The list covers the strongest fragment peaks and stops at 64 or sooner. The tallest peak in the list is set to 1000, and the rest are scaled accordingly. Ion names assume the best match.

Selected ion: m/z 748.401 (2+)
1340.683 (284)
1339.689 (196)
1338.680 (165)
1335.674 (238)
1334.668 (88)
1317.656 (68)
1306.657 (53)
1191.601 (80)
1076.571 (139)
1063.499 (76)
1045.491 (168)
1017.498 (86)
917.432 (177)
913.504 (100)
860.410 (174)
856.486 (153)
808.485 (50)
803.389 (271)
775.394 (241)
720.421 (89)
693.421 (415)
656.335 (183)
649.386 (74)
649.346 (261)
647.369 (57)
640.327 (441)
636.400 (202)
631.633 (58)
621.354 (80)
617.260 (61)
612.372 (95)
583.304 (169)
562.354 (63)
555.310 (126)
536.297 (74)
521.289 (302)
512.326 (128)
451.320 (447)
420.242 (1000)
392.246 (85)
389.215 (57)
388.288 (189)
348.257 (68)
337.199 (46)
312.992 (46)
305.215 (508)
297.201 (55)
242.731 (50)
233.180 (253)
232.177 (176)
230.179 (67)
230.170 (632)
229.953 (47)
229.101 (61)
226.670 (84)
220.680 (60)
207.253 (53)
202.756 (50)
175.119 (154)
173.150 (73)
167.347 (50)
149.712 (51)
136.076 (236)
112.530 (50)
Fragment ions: 451.32 y_1+ +K(+304.21); 636.40 y_3+ +GQ; 693.42 y_4+ +G; 856.49 y_5+ +Y; 913.50 y_6+ +G; 1076.57 y_7+ +Y; 420.24 b_1+ +(+304.21)-D; 583.30 b_2+ +Y; 640.33 b_3+ +G; 803.39 b_4+ +Y; 860.41 b_5+ +G; 917.43 b_6+ +G; 1045.49 b_7+ +Q; 562.35 y_2-NH3+; 392.25 a_1+; 555.31 a_2+; 775.39 a_4+; 1017.50 a_7+; 136.08 immonium Y; 305.22 tag ion
Sequences that fit:
1. (+304.21)-DYGYGGQK(+304.21) 99%
Modifications: a TMTpro tag on the N-terminus and a TMTpro tag on K8
Elemental formula: C55[13C]14H104N12[15N]4O20
Monoisotopic mass: 1494.7964 Da
Explained intensity: 50%
Backbone bonds with an ion: 7 of 7
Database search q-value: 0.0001
From protein: Far upstream element-binding protein 1 (FUBP1, Q96AE4)
Residues: 57-64
Species: Homo sapiens
Measured neutral mass: 1494.787 Da
Termini: one end was not made by the enzyme

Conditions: Species of origin: Homo sapiens. Sample details: strain: LNCaP; material: nuclear lysate. The digesting enzyme was trypsin. Precursors were fragmented using HCD; instrument: Orbitrap Exploris 480.